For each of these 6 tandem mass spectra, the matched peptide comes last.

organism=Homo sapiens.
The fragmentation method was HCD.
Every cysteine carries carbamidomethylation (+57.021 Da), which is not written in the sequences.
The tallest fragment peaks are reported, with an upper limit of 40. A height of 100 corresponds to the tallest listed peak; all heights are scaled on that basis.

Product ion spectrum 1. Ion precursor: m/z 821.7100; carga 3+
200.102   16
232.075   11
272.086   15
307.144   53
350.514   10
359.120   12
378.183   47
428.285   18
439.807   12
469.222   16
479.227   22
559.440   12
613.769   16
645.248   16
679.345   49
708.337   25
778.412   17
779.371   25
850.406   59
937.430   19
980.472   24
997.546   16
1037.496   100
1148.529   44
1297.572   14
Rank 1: KGGSYSQAASSDSAQGSDVSLTACK at M+1
Conf.: probable
Chemical formula: C98H160N30O42S
Calculated monoisotopic mass: 2461.1027 Da
Labelled peaks:
307.144 → y2
378.183 → y3
479.227 → y4
679.345 → y6
778.412 → y7
980.472 → y9
1037.496 → y10
708.337 → b7
779.371 → b8
850.406 → b9
937.430 → b10
469.222 → b10^2+
613.769 → b13^2+
1297.572 → b14
1148.529 → y11-NH3
200.102 → int. QA
232.075 → int. AC

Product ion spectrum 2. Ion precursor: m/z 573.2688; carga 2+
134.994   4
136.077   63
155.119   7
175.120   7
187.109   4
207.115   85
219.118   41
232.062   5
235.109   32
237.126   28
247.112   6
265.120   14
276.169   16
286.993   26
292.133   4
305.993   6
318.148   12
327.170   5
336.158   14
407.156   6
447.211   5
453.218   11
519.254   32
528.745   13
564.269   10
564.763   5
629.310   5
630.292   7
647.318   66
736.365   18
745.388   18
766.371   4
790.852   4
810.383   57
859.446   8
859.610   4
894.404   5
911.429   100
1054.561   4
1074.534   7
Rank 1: AYTYQNETR
Conf.: secure
Chemical formula: C49H72N14O18
Calculated monoisotopic mass: 1144.5149 Da
Mass error: +7.1 ppm
Labelled peaks:
175.120 → y1
276.169 → y2
519.254 → y4
647.318 → y5
810.383 → y6
911.429 → y7
235.109 → b2
336.158 → b3
629.310 → y5-H2O
630.292 → y5-NH3
894.404 → y7-NH3
447.211 → y7-H2O^2+
528.745 → y8-H2O^2+
318.148 → b3-H2O
207.115 → a2
564.269 → precursor-H2O^2+
237.126 → int. YT-CO
247.112 → int. YT-H2O
265.120 → int. YT
292.133 → int. YQ
136.077 → Y immonium

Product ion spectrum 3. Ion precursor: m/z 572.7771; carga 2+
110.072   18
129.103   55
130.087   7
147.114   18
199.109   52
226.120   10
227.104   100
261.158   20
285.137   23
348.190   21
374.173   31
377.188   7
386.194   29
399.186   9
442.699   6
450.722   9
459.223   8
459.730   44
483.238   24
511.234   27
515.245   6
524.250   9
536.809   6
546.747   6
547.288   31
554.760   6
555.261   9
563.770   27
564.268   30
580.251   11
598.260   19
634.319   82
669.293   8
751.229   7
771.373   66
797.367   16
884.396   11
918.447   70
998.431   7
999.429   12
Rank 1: PEFHSAQSNK
Conf.: secure
Chemical formula: C49H73N15O17
Calculated monoisotopic mass: 1143.5309 Da
Mass error: +7.6 ppm
Labelled peaks:
147.114 → y1
261.158 → y2
348.190 → y3
547.288 → y5
634.319 → y6
771.373 → y7
386.194 → y7^2+
918.447 → y8
459.730 → y8^2+
524.250 → y9^2+
227.104 → b2
374.173 → b3
511.234 → b4
598.260 → b5
797.367 → b7
399.186 → b7^2+
884.396 → b8
442.699 → b8^2+
998.431 → b9
129.103 → y1-H2O
130.087 → y1-NH3
459.223 → y4-NH3
377.188 → y7-H2O^2+
450.722 → y8-H2O^2+
515.245 → y9-H2O^2+
580.251 → b5-H2O
199.109 → a2
483.238 → a4
563.770 → precursor-H2O^2+
564.268 → precursor-NH3^2+
285.137 → int. FH
110.072 → H immonium

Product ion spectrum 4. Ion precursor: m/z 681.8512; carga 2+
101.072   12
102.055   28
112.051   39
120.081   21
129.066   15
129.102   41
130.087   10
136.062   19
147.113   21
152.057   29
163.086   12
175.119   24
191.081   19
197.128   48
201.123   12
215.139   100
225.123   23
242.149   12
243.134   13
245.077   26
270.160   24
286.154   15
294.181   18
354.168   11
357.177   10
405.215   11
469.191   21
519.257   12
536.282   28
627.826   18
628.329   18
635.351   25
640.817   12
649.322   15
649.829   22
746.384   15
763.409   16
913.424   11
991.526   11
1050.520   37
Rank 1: EIEDLQVNQFK
Conf.: secure
Chemical formula: C60H95N15O21
Calculated monoisotopic mass: 1361.6827 Da
Mass error: +3.8 ppm
Labelled peaks:
147.113 → y1
294.181 → y2
536.282 → y4
635.351 → y5
763.409 → y6
991.526 → y8
243.134 → b2
129.102 → y1-H2O
130.087 → y1-NH3
405.215 → y3-NH3
519.257 → y4-NH3
746.384 → y6-NH3
225.123 → b2-H2O
354.168 → b3-H2O
469.191 → b4-H2O
102.055 → a1
215.139 → a2
242.149 → int. LQ
245.077 → int. ED
357.177 → int. DLQ
101.072 → Q immonium
120.081 → F immonium

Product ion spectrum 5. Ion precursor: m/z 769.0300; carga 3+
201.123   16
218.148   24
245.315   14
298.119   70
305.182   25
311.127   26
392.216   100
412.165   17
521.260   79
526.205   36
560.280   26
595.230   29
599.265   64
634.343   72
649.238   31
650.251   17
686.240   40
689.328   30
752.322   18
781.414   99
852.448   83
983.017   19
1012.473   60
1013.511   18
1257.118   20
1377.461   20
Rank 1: [-17.0265]-QGQNLARQWNNCAFLESSAK
Conf.: probable
Chemical formula: C98H149N31O32S
Calculated monoisotopic mass: 2304.0706 Da
Mass error: -1.0 ppm
Labelled peaks:
218.148 → y2
305.182 → y3
392.216 → y4
521.260 → y5
634.343 → y6
781.414 → y7
852.448 → y8
1012.473 → y9
201.123 → y2-NH3

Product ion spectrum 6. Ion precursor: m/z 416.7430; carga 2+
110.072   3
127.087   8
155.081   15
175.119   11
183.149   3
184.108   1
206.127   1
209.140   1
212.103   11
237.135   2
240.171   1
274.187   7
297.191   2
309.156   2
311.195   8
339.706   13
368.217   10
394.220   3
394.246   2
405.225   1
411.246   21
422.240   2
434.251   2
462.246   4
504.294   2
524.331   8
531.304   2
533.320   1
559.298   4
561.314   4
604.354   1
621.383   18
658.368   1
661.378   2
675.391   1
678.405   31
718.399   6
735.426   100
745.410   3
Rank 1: PGGPIHVR
Conf.: secure
Chemical formula: C37H61N13O9
Calculated monoisotopic mass: 831.4715 Da
Mass error: -0.1 ppm
Labelled peaks:
175.119 → y1
274.187 → y2
411.246 → y3
524.331 → y4
621.383 → y5
311.195 → y5^2+
678.405 → y6
339.706 → y6^2+
735.426 → y7
368.217 → y7^2+
155.081 → b2
212.103 → b3
309.156 → b4
422.240 → b5
559.298 → b6
658.368 → b7
394.220 → y3-NH3
604.354 → y5-NH3
661.378 → y6-NH3
718.399 → y7-NH3
127.087 → a2
184.108 → a3
394.246 → a5
531.304 → a6
209.140 → int. HV-CO
237.135 → int. HV
405.225 → int. GPIH
110.072 → H immonium